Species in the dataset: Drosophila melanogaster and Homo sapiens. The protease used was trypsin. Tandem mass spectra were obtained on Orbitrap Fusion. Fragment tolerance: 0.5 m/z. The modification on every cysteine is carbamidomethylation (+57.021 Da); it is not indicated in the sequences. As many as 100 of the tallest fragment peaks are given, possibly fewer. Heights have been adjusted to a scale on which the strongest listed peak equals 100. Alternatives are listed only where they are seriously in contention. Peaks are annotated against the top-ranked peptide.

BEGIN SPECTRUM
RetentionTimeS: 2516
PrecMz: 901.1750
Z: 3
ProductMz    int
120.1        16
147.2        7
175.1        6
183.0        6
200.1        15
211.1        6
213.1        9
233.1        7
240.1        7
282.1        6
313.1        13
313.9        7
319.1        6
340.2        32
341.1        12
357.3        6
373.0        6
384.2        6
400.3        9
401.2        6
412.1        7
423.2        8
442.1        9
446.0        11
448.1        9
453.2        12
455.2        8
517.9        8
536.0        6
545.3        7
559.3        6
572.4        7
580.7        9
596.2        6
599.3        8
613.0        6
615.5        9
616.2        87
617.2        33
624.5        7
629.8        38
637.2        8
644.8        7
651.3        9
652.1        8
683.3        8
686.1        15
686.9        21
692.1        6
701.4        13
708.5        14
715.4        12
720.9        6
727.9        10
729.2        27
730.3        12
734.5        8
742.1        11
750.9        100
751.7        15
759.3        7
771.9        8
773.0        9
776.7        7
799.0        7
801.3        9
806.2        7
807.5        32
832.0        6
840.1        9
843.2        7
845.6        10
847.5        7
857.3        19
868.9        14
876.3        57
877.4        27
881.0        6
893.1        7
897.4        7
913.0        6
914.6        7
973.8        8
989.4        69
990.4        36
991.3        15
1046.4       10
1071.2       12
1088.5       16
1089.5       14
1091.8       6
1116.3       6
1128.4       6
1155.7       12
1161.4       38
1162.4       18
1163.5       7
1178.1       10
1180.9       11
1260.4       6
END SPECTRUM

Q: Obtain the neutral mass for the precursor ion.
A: Take the m/z, subtract 1.00728, multiply what remains by 3, and you get 2700.503 Da.

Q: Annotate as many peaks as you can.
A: immonium F = 120.1, y1 = 175.1, b2-NH3 = 183.0, b3 = 313.1, a4 = 384.2, b4 = 412.1, y3 = 448.1, a6 = 596.2, y5 = 616.2, y5 iso1 = 617.2, b12++ = 629.8, y6 = 729.2, y6 iso1 = 730.3, b14++ = 750.9, b15++ = 807.5, b16++ = 857.3, y15-H2O++ = 868.9, y7 = 876.3, y7 iso1 = 877.4, y8 = 989.4, y8 iso1 = 990.4, b10 = 1046.4, y9 = 1088.5, y9 iso1 = 1089.5, b11 = 1161.4, b11 iso1 = 1162.4

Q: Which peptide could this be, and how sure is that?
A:
  AQLVVIAHDVDPLELVLFLPALCR, confident

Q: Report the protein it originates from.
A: Large ribosomal subunit protein eL8 (RpL7A, P46223, Drosophila melanogaster), residues 157 to 180.

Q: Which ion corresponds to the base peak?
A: m/z 750.9: b14++, the first 14 residues (AQLVVIAHDVDPLE), charge 2+.

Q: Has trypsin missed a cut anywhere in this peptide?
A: The peptide contains none.